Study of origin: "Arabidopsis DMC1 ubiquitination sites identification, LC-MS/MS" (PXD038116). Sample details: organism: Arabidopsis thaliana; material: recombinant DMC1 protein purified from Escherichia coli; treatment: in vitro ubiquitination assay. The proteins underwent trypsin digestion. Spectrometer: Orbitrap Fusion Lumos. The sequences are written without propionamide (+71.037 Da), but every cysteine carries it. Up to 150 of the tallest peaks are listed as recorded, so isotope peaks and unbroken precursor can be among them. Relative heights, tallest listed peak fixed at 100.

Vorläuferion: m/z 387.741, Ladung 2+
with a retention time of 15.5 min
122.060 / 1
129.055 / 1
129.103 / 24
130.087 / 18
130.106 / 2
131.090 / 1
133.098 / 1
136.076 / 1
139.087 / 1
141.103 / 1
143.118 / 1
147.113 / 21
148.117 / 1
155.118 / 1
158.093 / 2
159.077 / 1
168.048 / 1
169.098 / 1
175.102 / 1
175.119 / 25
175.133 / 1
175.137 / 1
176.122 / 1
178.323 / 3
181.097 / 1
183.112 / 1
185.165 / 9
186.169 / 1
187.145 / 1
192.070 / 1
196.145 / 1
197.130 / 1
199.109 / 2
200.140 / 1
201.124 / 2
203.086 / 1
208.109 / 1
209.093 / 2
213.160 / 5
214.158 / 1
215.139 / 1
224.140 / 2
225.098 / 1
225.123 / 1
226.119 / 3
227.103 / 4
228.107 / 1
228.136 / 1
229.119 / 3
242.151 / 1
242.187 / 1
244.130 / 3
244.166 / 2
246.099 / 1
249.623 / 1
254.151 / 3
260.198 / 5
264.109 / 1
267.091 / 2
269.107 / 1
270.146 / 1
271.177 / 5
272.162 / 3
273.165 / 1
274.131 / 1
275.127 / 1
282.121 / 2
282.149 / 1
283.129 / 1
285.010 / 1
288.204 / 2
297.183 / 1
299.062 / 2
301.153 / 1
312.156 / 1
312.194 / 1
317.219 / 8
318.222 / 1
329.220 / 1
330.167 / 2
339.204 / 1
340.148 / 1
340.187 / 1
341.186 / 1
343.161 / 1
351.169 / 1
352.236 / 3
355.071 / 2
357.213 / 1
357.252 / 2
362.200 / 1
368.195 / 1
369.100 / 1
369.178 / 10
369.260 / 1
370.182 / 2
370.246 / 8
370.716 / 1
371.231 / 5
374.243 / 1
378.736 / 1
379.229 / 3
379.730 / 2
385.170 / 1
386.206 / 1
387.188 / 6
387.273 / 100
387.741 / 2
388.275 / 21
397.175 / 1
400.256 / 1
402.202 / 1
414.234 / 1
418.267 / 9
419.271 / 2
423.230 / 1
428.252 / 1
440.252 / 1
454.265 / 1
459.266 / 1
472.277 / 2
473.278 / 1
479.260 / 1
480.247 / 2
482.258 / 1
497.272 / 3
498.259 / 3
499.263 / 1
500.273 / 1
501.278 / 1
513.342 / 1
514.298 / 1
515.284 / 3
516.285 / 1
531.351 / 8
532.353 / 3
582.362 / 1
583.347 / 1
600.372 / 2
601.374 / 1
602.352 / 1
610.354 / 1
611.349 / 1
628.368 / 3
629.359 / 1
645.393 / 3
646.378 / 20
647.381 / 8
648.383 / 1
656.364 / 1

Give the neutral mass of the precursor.
M = (m/z − 1.00728) × 2 = 773.467 Da.

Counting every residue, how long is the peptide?
Number of residues: 7.

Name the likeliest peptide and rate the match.
KN(deam)LTGIK, very high, 99%

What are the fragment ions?
129.103 y(1)-18; 147.113 y(1); 646.378 y(6); 130.087 y(1)-17; 418.267 y(4); 647.381 y(6) M+1; 531.351 y(5); 317.219 y(3); 387.188 int N(deam)LTG; 260.198 y(2); 227.103 b(2)-17; 515.284 b(5); 628.368 b(6); 379.229 p-17^2; 498.259 b(5)-17; 226.119 b(2)-18; 229.119 int N(deam)L; 244.130 b(2); 532.353 y(5) M+1; 254.151 int LTG-18; 272.162 int LTG; 497.272 b(5)-18; 379.730 p-17^2 M+1; 201.124 y(4)-17^2; 600.372 a(6); 419.271 y(4) M+1; 387.741 p^2; 330.167 int N(deam)LT; 130.106 y(1)-18 M+1; 312.156 int N(deam)LT-18; 357.213 b(3); 148.117 y(1) M+1; 215.139 int LT; 339.204 b(3)-18; 610.354 b(6)-18; 499.263 b(5)-17 M+1; 197.130 int LT-18; 400.256 y(4)-18; 513.342 y(5)-18; 601.374 a(6) M+1; 131.090 y(1)-17 M+1; 378.736 p-18^2; 318.222 y(3) M+1; 159.077 int TG; 440.252 b(4)-18; 340.187 b(3)-17; 242.187 y(2)-18; 329.220 a(3); 516.285 b(5) M+1; 228.107 b(2)-17 M+1; 648.383 y(6) M+2; 187.145 int LT-28; 273.165 int LTG M+1

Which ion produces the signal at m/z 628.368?
For m/z 628.368, the assignment is b(6): the first 6 residues (KNLTGI), charge 1+.

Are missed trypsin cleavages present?
Number missed: 1, directly after K1.